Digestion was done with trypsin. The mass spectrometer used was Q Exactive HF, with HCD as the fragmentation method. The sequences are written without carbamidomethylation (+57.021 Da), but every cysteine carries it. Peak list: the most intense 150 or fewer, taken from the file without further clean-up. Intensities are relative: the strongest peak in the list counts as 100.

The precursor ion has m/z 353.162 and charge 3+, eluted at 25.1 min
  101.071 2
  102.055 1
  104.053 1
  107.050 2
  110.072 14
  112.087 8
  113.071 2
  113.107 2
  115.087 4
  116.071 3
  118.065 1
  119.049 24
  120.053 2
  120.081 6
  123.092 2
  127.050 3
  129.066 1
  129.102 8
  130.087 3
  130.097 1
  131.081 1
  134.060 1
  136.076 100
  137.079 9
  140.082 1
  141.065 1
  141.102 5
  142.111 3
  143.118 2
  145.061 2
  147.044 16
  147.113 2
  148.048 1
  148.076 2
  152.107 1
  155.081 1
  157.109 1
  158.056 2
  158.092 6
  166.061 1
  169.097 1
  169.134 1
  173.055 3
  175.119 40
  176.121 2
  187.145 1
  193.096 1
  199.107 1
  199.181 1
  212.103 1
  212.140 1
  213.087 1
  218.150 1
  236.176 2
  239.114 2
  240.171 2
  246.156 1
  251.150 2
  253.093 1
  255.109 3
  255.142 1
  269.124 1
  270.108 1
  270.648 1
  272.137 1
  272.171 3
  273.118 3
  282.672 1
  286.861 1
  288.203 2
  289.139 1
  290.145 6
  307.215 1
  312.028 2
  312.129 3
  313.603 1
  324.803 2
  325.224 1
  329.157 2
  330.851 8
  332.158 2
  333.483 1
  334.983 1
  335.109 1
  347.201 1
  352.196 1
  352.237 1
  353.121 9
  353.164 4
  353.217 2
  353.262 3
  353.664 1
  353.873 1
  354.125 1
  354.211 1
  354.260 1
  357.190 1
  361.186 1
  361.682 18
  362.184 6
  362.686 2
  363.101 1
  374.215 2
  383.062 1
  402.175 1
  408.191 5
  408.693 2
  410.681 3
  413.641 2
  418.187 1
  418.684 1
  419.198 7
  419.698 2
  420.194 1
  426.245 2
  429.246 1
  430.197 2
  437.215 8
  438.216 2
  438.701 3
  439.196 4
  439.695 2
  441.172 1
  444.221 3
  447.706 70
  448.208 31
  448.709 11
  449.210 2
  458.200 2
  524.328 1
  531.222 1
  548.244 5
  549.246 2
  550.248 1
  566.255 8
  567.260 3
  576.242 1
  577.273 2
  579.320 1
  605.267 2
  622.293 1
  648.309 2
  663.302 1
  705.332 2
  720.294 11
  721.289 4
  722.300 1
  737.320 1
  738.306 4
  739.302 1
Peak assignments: 102.055 = Imm-E, 112.087 = Imm-R-NH3, 120.081 = Imm-F, 136.076 = Imm-Y, 137.079 = Imm-Y iso1, 145.061 = internal GD-CO, 157.109 = y1-H2O, 158.092 = y1-NH3, 173.055 = internal GD, 175.119 = y1, 176.121 = y1 iso1, 193.096 = a2, 272.137 = y2-H2O, 273.118 = y2-NH3, 290.145 = y2, 329.157 = internal GDR, 353.164 = precursor^3, 361.682 = y5^2, 362.184 = y5^2 iso1, 362.686 = y5^2 iso2, 410.681 = y6-NH3^2, 419.198 = y6^2, 419.698 = y6^2 iso1, 437.215 = y3, 438.216 = y3 iso1, 438.701 = y7-H2O^2, 439.196 = y7-NH3^2, 439.695 = y7-NH3^2 iso1, 447.706 = y7^2, 448.208 = y7^2 iso1, 448.709 = y7^2 iso2, 449.210 = y7^2 iso3, 458.200 = internal GDRE, 548.244 = y4-H2O, 549.246 = y4-H2O iso1, 550.248 = y4-H2O iso2, 566.255 = y4, 567.260 = y4 iso1, 705.332 = y5-NH3
Rank 1: YGDREFDR 0.99
Mods: none
Elemental formula: C45H64N14O16
Cleavages seen: 7 of 7
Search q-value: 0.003